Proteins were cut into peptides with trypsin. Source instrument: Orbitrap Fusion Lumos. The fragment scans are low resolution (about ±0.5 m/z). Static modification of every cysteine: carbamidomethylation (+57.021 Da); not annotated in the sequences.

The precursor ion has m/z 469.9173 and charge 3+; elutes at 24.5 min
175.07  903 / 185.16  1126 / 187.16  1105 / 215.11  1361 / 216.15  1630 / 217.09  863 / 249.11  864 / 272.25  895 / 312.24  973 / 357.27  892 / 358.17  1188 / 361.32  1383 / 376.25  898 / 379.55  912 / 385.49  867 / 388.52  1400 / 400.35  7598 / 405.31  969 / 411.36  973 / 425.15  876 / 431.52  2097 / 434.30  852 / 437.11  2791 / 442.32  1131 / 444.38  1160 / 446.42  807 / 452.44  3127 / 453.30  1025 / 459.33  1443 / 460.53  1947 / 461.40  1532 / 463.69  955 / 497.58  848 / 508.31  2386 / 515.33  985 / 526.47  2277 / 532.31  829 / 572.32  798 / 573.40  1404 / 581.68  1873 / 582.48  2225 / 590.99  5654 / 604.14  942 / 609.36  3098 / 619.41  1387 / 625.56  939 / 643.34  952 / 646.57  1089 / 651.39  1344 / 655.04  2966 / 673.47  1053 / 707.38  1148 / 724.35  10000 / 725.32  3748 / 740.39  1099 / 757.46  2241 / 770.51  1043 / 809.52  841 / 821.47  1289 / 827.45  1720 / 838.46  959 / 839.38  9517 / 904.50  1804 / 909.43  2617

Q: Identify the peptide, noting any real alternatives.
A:
- VKEFFNQDPRK (prob. 99%)

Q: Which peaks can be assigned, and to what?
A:
b3	357.27
y6 2+	379.55
y3	400.35
y7 2+	452.44
y4	515.33
y8 2+	526.47
y9 2+	590.99
y5	643.34
b5	651.39
y10 2+	655.04
y6	757.46
y7	904.50

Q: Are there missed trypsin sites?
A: 2 missed, following K2 and R10.

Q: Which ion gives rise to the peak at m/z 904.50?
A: For m/z 904.50, the assignment is y7: the last 7 residues (FNQDPRK), charge 1+.

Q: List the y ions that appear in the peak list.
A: y3, y4, y5, y6, y7, y8, y9 and y10.

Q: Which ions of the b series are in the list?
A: b3 and b5.